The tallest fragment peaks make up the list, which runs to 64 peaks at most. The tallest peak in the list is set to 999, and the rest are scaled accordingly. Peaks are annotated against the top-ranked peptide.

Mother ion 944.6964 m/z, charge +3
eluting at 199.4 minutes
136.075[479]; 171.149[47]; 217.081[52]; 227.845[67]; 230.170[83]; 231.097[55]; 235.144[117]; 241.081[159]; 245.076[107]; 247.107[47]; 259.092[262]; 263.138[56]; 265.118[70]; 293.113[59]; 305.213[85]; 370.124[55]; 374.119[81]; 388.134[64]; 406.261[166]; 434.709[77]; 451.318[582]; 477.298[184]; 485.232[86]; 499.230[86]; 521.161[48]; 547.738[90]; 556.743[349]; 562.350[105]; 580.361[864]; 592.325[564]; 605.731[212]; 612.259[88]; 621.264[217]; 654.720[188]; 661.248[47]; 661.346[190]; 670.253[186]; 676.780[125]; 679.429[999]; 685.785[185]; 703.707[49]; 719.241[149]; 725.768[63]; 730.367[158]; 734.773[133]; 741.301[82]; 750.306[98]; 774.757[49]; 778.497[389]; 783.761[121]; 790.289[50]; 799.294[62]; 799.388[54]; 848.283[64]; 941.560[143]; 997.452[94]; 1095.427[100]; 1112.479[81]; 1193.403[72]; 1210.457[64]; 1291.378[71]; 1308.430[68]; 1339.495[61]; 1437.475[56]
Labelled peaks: 136.075 [imm(Y)]; 217.081 [int ED-CO]; 231.097 [int EE-CO]; 235.144 [int YV-CO]; 241.081 [int EE-H2O]; 245.076 [int ED]; 259.092 [int EE]; 263.138 [int YV]; 265.118 [int EY-CO]; 293.113 [int EY]; 305.213 [cleaved tag]; 370.124 [int EEE-H2O]; 374.119 [int EDE]; 388.134 [int EEE]; 406.261 [b1]; 451.318 [y1]; 477.298 [b2]; 562.350 [y2-H2O]; 580.361 [y2]; 592.325 [b3]; 661.346 [b4-H3PO4]; 679.429 [y3]; 778.497 [y4]; 941.560 [y5]; 1291.378 [b8-H3PO4]
Peptide call: [TMTpro]-TADS[Phospho]S[Phospho]S[Phospho]S[Phospho]EDEEEYVVEK[TMTpro], almost certain
Molecular formula: C93[13C]14H172N20[15N]4O56P4; Theoretical neutral mass: 2831.0651 Da; Share of listed intensity explained: 60%; Bond coverage: 8 of 16; From protein: Chromobox protein homolog 5 (CBX5, P45973); Measured neutral mass: 2831.067 Da; Order not fixed by the main ion series: S4-E12

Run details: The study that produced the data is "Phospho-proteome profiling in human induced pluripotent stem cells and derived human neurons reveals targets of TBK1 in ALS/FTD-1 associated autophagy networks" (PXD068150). Sample from Homo sapiens. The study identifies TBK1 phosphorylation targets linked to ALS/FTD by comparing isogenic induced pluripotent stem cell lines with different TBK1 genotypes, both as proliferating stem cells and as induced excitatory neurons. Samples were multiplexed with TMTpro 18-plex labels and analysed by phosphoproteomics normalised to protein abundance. Peptides were generated by digestion with trypsin. The experiment used HCD for fragmentation.